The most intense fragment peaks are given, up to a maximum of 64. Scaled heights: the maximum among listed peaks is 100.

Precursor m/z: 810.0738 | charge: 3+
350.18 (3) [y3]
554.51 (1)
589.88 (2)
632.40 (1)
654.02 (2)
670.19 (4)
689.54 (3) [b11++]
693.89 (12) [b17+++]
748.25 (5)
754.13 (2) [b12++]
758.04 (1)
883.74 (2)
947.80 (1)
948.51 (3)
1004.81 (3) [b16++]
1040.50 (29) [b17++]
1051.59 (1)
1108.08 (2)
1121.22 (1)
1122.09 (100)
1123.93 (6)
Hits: {"[TMT6plex]-VNHDAIDLAQAEC[Carbamidomethyl]VELAYPA": "firm, 99%"}
PTMs: a TMT 6/10/11-plex tag on the N-terminus and carbamidomethylation on C13 | Molecular formula: C103[13C]4H167N26[15N]O35S | Precursor error: +2.2 ppm | Bonds covered: 4 of 19 | Source protein: Pyruvate:ferredoxin oxidoreductase (PAPYR_5359, A0ABQ8UHW7) | Residues: 599-618 | Precursor neutral mass: 2427.200 Da | Cleavage: one end was not made by the enzyme

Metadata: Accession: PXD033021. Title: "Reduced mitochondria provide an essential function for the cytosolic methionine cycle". In terms of species, the sample is from Paratrimastix pyriformis. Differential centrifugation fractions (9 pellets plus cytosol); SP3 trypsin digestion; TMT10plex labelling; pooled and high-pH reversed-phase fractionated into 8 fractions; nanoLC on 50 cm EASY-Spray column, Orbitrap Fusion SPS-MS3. Recorded for this sample: material: cells; tmt channels: differential centrifugation subcellular fractions (LOPIT). The proteins underwent trypsin digestion. MS2 spectra: CID, acquired on Orbitrap Fusion. Fragment tolerance: 0.5 m/z.